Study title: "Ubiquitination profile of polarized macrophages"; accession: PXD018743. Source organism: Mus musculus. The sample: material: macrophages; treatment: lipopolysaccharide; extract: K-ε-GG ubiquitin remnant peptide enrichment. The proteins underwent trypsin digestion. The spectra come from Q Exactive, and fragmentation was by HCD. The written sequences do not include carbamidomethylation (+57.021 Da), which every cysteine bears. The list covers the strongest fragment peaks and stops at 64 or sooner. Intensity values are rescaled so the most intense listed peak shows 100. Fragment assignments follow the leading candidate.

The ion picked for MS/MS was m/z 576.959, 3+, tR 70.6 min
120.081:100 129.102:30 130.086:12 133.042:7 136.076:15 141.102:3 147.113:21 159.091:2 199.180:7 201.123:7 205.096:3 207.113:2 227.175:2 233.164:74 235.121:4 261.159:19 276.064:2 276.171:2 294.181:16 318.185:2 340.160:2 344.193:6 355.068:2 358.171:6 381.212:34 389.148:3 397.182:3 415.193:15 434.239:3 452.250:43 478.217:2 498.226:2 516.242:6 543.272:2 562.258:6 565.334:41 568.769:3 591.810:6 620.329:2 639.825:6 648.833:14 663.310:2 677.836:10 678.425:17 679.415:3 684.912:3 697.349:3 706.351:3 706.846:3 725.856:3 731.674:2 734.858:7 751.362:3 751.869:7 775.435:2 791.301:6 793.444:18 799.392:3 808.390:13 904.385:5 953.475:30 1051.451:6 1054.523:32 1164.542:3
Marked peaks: 147.11 -> y1 +K, 294.18 -> y2 +F, 381.21 -> y3 +S, 452.25 -> y4 +A, 565.33 -> y5 +L, 793.44 -> y7 +DL, 953.48 -> y8 +C, 1054.52 -> y9 +T, 648.83 -> y10++ +K[GG], 706.35 -> y11++ +D, 734.86 -> y12++ +G, 808.39 -> y13++ +F, 261.16 -> b2 +LF, 318.19 -> b3 +G, 1051.45 -> b8, 1164.54 -> b9 +L, 129.10 -> y1-H2O, 130.09 -> y1-NH3, 276.17 -> y2-H2O, 434.24 -> y4-H2O, 775.44 -> y7-H2O, 639.83 -> y10-H2O++, 697.35 -> y11-H2O++, 725.86 -> y12-H2O++, 799.39 -> y13-H2O++, 415.19 -> b4-H2O, 233.16 -> a2, 199.18 -> int(LL-CO), 205.10 -> int(FG), 227.18 -> int(LL), 276.06 -> int(CD), 344.19 -> int(K[GG]T), 358.17 -> int(DK[GG]), 389.15 -> int(CDL), 516.24 -> int(GDK[GG]T), 562.26 -> int(FGDK[GG]), 120.08 -> Imm-F, 133.04 -> Imm-C(cam), 706.85 -> y11++ iso1
Best candidate: LFGDK[GG]TCDLLASFK
Est. probability: 99%
Cleavages seen: 13 of 13
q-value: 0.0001
Measured neutral mass: 1727.855 Da